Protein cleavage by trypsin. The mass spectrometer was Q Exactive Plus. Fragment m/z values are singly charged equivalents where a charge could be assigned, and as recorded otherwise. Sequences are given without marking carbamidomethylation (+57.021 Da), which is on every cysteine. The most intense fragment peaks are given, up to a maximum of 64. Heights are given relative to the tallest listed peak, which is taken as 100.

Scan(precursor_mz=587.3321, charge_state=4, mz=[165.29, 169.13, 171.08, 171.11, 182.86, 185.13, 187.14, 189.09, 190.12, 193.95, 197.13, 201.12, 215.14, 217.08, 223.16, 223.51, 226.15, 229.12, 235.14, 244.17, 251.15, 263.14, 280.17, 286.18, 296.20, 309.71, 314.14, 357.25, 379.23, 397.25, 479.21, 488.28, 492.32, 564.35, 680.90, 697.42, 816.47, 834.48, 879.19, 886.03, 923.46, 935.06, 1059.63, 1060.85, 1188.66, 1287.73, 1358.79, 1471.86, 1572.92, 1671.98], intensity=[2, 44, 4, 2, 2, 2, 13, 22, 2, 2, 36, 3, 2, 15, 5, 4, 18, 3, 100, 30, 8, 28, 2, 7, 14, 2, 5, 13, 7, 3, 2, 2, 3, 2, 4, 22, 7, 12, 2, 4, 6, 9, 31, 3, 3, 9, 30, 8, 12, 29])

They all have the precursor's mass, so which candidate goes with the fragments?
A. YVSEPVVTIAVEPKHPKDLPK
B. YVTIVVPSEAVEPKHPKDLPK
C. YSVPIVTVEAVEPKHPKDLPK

Option A. Matched b and y ions stand at 14 for A, 9 for B and 8 for C.

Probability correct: 99%
Explained peaks:
* 169.13 = internal PV-CO
* 171.11 = internal AV
* 185.13 = internal IA
* 187.14 = internal TI-CO
* 189.09 = internal SE-CO
* 197.13 = internal PV
* 201.12 = internal VT
* 215.14 = internal TI
* 217.08 = internal SE
* 226.15 = y2-H2O
* 229.12 = internal VE
* 235.14 = a2
* 244.17 = y2
* 263.14 = b2
* 286.18 = internal TIA
* 296.20 = internal PVV
* 314.14 = internal SEP
* 357.25 = y3
* 397.25 = internal PVVT
* 479.21 = b4
* 697.42 = y6
* 816.47 = y7-H2O
* 834.48 = y7
* 886.03 = y16++
* 1059.63 = y9
* 1188.66 = y10
* 1287.73 = y11
* 1358.79 = y12
* 1471.86 = y13
* 1572.92 = y14
* 1671.98 = y15